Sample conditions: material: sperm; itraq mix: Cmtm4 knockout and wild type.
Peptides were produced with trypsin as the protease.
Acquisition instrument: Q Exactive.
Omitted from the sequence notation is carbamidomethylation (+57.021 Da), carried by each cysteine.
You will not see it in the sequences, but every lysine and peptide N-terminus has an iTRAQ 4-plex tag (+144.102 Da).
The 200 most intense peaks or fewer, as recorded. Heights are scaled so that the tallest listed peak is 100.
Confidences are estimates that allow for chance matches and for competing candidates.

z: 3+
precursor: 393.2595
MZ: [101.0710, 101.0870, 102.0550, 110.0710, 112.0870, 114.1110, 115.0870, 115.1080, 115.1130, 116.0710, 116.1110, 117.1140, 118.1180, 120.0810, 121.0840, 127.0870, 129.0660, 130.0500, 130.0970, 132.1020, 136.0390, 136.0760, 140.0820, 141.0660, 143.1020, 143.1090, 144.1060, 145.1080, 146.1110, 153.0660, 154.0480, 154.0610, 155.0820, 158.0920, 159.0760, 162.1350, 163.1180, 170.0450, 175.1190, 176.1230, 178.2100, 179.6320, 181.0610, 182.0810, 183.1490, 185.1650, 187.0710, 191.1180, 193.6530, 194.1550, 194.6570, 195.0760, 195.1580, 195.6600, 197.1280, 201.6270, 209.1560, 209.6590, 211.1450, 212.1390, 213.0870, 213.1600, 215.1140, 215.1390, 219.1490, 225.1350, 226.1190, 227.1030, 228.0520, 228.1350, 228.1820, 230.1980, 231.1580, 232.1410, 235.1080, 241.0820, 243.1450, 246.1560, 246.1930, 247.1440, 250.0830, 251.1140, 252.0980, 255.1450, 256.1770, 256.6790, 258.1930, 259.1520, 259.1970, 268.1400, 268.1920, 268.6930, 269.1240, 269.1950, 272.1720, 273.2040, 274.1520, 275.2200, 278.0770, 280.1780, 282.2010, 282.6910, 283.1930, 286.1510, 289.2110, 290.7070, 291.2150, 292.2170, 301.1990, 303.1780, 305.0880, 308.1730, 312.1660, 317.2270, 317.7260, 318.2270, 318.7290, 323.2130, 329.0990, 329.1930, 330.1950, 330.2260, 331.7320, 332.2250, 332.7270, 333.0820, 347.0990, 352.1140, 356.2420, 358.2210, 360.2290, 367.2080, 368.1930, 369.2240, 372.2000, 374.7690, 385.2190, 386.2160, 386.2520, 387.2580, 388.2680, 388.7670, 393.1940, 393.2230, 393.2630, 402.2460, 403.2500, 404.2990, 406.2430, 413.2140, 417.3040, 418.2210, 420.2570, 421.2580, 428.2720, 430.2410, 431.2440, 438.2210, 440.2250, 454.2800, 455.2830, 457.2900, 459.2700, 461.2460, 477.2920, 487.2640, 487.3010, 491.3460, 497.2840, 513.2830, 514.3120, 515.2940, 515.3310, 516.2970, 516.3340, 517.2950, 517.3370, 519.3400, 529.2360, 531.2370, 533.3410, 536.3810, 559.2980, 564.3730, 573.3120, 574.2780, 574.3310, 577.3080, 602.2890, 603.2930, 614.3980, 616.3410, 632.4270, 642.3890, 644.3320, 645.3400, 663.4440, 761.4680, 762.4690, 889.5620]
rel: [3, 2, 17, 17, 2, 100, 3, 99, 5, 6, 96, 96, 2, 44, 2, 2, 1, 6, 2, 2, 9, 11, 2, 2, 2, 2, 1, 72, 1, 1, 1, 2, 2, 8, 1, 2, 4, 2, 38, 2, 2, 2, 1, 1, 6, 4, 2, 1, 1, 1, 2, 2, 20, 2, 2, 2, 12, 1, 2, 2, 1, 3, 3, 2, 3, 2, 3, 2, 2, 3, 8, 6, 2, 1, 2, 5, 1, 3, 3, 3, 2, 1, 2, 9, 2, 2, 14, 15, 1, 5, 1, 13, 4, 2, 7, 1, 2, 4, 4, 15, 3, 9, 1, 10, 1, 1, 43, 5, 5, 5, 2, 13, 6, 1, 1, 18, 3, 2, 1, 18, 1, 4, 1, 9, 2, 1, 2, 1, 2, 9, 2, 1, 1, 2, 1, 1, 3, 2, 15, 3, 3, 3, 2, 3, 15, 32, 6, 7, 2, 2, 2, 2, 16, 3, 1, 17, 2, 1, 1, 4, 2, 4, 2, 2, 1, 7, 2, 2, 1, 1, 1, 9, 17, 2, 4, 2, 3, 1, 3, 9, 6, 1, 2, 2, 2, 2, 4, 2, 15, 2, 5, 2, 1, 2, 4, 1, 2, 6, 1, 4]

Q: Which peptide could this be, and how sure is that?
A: KFVLVQR
Confidence in the match: almost certain
Competing matches: none in contention

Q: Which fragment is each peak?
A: y1 +R = 175.1190 | y2 +Q = 303.1780 | y3 +V = 402.2460 | y3^2+ = 201.6270 | y4 +L = 515.3310 | y5 +V = 614.3980 | y6 +F = 761.4680 | b1 +K = 417.3040 | b1^2+ = 209.1560 | b2 +F = 564.3730 | b2^2+ = 282.6910 | b3 +V = 663.4440 | b3^2+ = 332.2250 | b4^2+ +L = 388.7670 | y1-NH3 = 158.0920 | y2-NH3 = 286.1510 | y3-NH3 = 385.2190 | a2 = 536.3810 | precursor^3+ = 393.2630 | internal FVL = 360.2290 | immonium Q = 101.0710 | immonium R-NH3 = 112.0870 | immonium F = 120.0810 | cleaved tag = 145.1080 | reporter = 114.1110 | reporter = 115.1080 | reporter = 115.1130 | reporter = 116.1110 | reporter = 117.1140 | reporter isotope = 118.1180 | immonium F isotope = 121.0840 | cleaved tag isotope = 146.1110 | y1 isotope = 176.1230 | b1^2+ isotope = 209.6590 | b2^2+ isotope = 283.1930 | b3^2+ isotope = 332.7270 | y3 isotope = 403.2500 | y4 isotope = 516.3340 | y6 isotope = 762.4690

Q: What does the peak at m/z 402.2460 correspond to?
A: Ion y3 is the peak at m/z 402.2460: the last 3 residues (VQR), charge 1+.